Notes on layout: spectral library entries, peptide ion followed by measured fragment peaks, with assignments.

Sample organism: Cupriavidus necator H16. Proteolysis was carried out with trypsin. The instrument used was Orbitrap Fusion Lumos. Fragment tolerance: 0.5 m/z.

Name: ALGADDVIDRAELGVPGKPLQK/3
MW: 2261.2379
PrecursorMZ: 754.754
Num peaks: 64
157.0 590 a(2)
184.9 465 b(2)
221.0 244
242.0 262 b(3)
277.1 262
299.0 239
358.1 298
384.1 385 y(7)²⁺
385.1 185
462.8 301
480.1 200
485.2 177 y(4)
499.7 207
504.6 192
560.8 219
566.7 217
580.1 176
587.8 257
588.7 193
590.6 223
605.2 192
606.3 212
612.7 320 y(17)³⁺
614.0 187 b(12)²⁺
619.8 252
622.9 448
627.0 308
629.5 280
642.1 274 b(7)
643.7 197
656.8 191
660.9 307
670.5 271 b(13)²⁺ or y(6)
674.8 256
678.2 202
690.8 196
692.0 244
706.2 578 b(21)³⁺
713.6 209
724.1 342
733.1 189
737.1 195 b(8)-H2O
742.8 207
767.3 999 y(7)
775.8 306
827.3 179
844.0 186
860.8 217 y(16)²⁺
883.6 184
903.5 177
908.3 211
909.0 184
916.4 189
917.8 212
918.3 234 y(17)²⁺
975.3 405 y(18)²⁺
1017.3 207
1039.3 271 y(20)²⁺
1039.9 250
1040.6 262
1178.5 174
1181.6 193
1283.3 186
1593.7 220
Estimated probability: 99%

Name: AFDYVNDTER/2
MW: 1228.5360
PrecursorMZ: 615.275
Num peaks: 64
120.0 459 Imm-F
127.0 70
129.0 107
136.0 101 Imm-Y
158.9 71
174.0 105
175.0 119 y(1)
191.1 560 a(2)
200.1 68
219.0 267 b(2)
231.0 170
239.0 79
244.1 77
251.0 112
257.0 69
263.0 286
284.2 78
311.1 89
314.1 419
324.8 78
334.1 277 b(3)
353.0 89
357.0 88
375.1 65
382.0 76
405.1 123 y(3)
413.3 80
423.3 89
440.2 84
446.9 67
461.2 70
469.1 73 a(4)
472.0 96
485.4 70
499.4 99
502.1 165 y(4)-H2O
508.7 73
510.8 136
513.7 84
520.1 70 y(4)
521.9 72
523.0 67
551.3 78
554.1 91
566.5 88
572.2 134
587.0 75
597.2 109
597.6 65
605.9 87
634.2 507 y(5)
717.0 67
728.5 92
733.3 559 y(6)
760.1 75
804.3 105
896.3 398 y(7)
896.7 103
897.1 103
915.2 82
942.4 78
991.4 104
1011.3 999 y(8)
1012.3 79 y(8) 13C
Estimated probability: 99%